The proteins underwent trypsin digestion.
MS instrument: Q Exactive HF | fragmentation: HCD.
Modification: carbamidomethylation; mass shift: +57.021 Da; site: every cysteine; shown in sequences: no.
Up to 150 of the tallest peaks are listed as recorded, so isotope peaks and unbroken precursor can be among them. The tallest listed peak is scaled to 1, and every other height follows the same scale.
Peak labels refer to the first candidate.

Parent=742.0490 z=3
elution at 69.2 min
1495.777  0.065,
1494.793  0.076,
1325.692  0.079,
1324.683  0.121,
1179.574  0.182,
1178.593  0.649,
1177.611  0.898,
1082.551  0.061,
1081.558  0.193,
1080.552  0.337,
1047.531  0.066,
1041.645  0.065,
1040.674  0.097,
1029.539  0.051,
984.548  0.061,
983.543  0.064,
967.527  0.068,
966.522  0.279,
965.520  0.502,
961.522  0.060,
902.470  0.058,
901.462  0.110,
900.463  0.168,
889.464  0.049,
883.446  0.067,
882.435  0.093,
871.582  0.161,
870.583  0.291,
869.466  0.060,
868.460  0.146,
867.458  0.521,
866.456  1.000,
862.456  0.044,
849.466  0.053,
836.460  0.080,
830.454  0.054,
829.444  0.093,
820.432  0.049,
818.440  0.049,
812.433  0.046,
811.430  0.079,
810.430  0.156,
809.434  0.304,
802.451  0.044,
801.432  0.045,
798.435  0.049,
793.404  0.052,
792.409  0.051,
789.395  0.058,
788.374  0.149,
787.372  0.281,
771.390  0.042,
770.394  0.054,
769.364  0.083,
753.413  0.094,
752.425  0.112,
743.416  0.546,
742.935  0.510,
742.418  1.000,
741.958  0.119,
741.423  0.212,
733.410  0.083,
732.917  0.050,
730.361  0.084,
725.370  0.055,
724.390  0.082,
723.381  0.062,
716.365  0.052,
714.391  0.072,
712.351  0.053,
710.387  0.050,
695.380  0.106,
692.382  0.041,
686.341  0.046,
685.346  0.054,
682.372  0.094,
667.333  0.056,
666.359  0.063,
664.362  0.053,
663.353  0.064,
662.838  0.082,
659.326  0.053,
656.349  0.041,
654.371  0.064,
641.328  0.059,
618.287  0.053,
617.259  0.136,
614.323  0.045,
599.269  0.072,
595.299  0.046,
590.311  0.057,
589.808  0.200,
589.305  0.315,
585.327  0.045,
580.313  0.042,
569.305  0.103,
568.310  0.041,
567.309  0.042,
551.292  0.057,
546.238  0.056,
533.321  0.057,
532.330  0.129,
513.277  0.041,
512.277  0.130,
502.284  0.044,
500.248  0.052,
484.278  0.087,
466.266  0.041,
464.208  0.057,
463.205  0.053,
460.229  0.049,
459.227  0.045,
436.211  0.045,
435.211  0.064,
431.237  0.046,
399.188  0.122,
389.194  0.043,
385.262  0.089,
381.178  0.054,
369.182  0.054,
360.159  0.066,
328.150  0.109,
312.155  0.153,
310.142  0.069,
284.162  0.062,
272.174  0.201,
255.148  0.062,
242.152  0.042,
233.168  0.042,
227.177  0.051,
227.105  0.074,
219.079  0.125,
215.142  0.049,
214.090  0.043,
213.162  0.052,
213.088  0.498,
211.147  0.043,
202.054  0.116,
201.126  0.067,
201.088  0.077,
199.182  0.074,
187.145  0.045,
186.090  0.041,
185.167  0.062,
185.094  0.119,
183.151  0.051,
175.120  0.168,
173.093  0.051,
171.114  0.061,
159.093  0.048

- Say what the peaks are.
  175.120 → y(1) +R
272.174 → y(2) +P
385.262 → y(3) +L
532.330 → y(4) +F
695.380 → y(5) +Y
752.425 → y(6) +G
809.434 → y(7) +G
866.456 → y(8) +G
965.520 → y(9) +V
1080.552 → y(10) +D
1177.611 → y(11) +P
589.305 → y(11)²⁺
1324.683 → y(12) +F
662.838 → y(12)²⁺
1494.793 → y(14) +GL
219.079 → b(2) +AM(ox)
617.259 → b(6)
730.361 → b(7) +I
787.372 → b(8) +G
900.463 → b(9) +L
1047.531 → b(10) +F
255.148 → y(2)-NH3
792.409 → y(7)-NH3
710.387 → y(13)-H2O²⁺
381.178 → b(4)-CH4SO
712.351 → b(7)-H2O
769.364 → b(8)-H2O
836.460 → b(9)-CH4SO
882.435 → b(9)-H2O
171.114 → IG internal
173.093 → TA internal
183.151 → LP-CO internal
185.094 → PD-CO internal
211.147 → LP internal
213.088 → PD internal
227.105 → PE internal
242.152 → AIG internal
310.142 → PET-H2O internal
312.155 → PDV internal
328.150 → PET internal
360.159 → FPD internal
369.182 → PDVG internal
399.188 → PETA internal
459.227 → FPDV internal
512.277 → PETAI internal
214.090 → PD internal 13C
513.277 → PETAI internal 13C
589.808 → y(11)²⁺ 13C
590.311 → y(11)²⁺ 13C2
788.374 → b(8) 13C
810.430 → y(7) 13C
811.430 → y(7) 13C2
812.433 → y(7) 13C3
867.458 → y(8) 13C
868.460 → y(8) 13C2
869.466 → y(8) 13C3
901.462 → b(9) 13C
902.470 → b(9) 13C2
966.522 → y(9) 13C
967.527 → y(9) 13C2
1081.558 → y(10) 13C
1325.692 → y(12) 13C

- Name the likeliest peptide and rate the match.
  AM(ox)PETAIGLFPDVGGGYFLPR (prob. 98%)

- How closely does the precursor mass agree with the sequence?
  The calculated value is m/z 742.0418, and the resulting error is +9.8 ppm.